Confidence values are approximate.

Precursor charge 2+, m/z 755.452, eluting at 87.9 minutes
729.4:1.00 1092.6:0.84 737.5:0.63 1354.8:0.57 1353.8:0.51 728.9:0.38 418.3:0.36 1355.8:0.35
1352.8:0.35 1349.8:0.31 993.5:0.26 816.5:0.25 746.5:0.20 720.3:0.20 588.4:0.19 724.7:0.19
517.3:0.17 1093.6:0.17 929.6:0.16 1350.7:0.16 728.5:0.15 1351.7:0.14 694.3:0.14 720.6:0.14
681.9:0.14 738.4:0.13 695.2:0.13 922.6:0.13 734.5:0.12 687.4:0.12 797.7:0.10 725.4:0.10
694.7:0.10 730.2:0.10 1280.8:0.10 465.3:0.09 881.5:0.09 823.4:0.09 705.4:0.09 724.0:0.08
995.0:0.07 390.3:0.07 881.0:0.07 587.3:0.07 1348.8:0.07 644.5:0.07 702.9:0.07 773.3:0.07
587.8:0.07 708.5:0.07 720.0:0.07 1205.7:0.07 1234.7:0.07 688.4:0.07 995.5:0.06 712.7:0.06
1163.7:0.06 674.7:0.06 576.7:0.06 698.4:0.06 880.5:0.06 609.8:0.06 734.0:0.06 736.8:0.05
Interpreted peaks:
  694.3 y6
  823.4 y7
  922.6 y8
  993.5 y9
  1092.6 y10
  517.3 b2
  588.4 b3
  687.4 b4
  816.5 b5
  929.6 b6
  1163.7 b8
  1234.7 b9
  390.3 a1
  418.3 b1 or y4
  746.5 precursor-18^2
  688.4 b4 iso1
  1093.6 y10 iso1
Interpretation: [+304.2071]-IVAVELYAATR
Estimated confidence: almost certain, 99%
Modified residues: a TMTpro tag on the N-terminus
Elemental formula: C63[13C]7H117N15[15N]2O19
Intensity explained: 30%
Cleavages seen: 8 of 10
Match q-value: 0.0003
Protein: Histidine ammonia-lyase (hutH, A0A291QF73)
Position in protein: 456-466
Species: Streptomyces formicae
Precursor neutral mass: 1508.889 Da

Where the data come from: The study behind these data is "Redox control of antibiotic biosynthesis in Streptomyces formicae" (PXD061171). The sample was sourced from Streptomyces formicae. Enzymatic digestion was performed using trypsin. Acquisition details: instrument Orbitrap Eclipse, fragmentation CID. Low-resolution MS/MS; allow 0.5 m/z on fragment masses.